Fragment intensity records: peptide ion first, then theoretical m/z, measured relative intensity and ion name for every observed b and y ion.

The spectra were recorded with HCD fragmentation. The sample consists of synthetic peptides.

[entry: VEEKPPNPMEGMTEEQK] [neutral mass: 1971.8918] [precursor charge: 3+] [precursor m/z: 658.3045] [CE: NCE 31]
138.089 ; intensité 9 y2++
147.113 ; intensité 467 y1
229.118 ; intensité 1000 b2
275.171 ; intensité 237 y2
340.684 ; intensité 21 b6++
397.706 ; intensité 114 b7++
404.214 ; intensité 121 y3
446.232 ; intensité 382 b8++
486.256 ; intensité 155 b4
533.257 ; intensité 23 y4
583.309 ; intensité 12 b5
590.255 ; intensité 287 y10++
634.304 ; intensité 188 y5
647.276 ; intensité 22 y11++
744.329 ; intensité 602 y13++
765.345 ; intensité 98 y6
794.404 ; intensité 773 b7
808.376 ; intensité 170 y14++
822.366 ; intensité 389 y7
849.871 ; intensité 19 b15++
872.898 ; intensité 48 y15++
891.457 ; intensité 17 b8
937.419 ; intensité 156 y16++
951.409 ; intensité 884 y8
1022.498 ; intensité 80 b9
1082.449 ; intensité 188 y9
1179.502 ; intensité 109 y10
1293.545 ; intensité 18 y11
1487.651 ; intensité 60 y13
END

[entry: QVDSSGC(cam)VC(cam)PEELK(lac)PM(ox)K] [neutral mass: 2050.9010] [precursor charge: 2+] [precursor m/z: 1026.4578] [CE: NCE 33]
147.113 ; intensité 1000 y1
228.134 ; intensité 619 b2
343.161 ; intensité 261 b3
430.193 ; intensité 237 b4
517.225 ; intensité 218 b5
1219.570 ; intensité 189 y9
END

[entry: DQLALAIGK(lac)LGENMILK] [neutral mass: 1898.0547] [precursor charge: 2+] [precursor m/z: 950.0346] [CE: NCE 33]
147.113 ; intensité 181 y1
244.093 ; intensité 1000 b2
260.197 ; intensité 139 y2
357.177 ; intensité 791 b3
373.281 ; intensité 87 y3
428.214 ; intensité 571 b4
504.321 ; intensité 98 y4
541.298 ; intensité 227 b5
612.335 ; intensité 302 b6
618.364 ; intensité 156 y5
725.419 ; intensité 47 b7
747.407 ; intensité 96 y6
804.428 ; intensité 407 y7
917.512 ; intensité 285 y8
982.557 ; intensité 44 b9
1117.629 ; intensité 156 y9
1174.650 ; intensité 987 y10
1287.734 ; intensité 487 y11
1358.771 ; intensité 502 y12
1471.855 ; intensité 206 y13
1542.892 ; intensité 108 y14
END

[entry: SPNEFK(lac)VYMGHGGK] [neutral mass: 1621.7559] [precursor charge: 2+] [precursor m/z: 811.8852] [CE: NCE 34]
147.113 ; intensité 154 y1
185.092 ; intensité 380 b2
204.134 ; intensité 78 y2
261.156 ; intensité 516 y3
299.135 ; intensité 201 b3
398.215 ; intensité 418 y4
428.178 ; intensité 623 b4
455.236 ; intensité 558 y5
575.246 ; intensité 212 b5
586.277 ; intensité 594 y6
749.340 ; intensité 1000 y7
768.369 ; intensité 178 y13++
775.362 ; intensité 173 b6
848.408 ; intensité 974 y8
1037.494 ; intensité 49 b8
1048.524 ; intensité 884 y9
1195.593 ; intensité 776 y10
1324.635 ; intensité 274 y11
1438.678 ; intensité 315 y12
END

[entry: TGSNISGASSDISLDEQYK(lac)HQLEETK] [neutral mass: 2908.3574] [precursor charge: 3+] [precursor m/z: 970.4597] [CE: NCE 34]
147.113 ; intensité 648 y1
159.076 ; intensité 791 b2
246.108 ; intensité 425 b3
248.160 ; intensité 576 y2
360.151 ; intensité 1000 b4
377.203 ; intensité 401 y3
473.235 ; intensité 468 b5
506.246 ; intensité 394 y4
619.330 ; intensité 526 y5
747.388 ; intensité 395 y6
884.447 ; intensité 926 y7
910.439 ; intensité 441 y14++
966.981 ; intensité 466 y15++
1084.563 ; intensité 510 y8
1090.501 ; intensité 775 b12
1111.527 ; intensité 812 y18++
1175.556 ; intensité 466 y20++
1219.072 ; intensité 505 y21++
1247.627 ; intensité 380 y9
1290.617 ; intensité 425 b14
1504.728 ; intensité 387 y11
1619.755 ; intensité 668 y12
1732.839 ; intensité 588 y13
1819.871 ; intensité 694 y14
END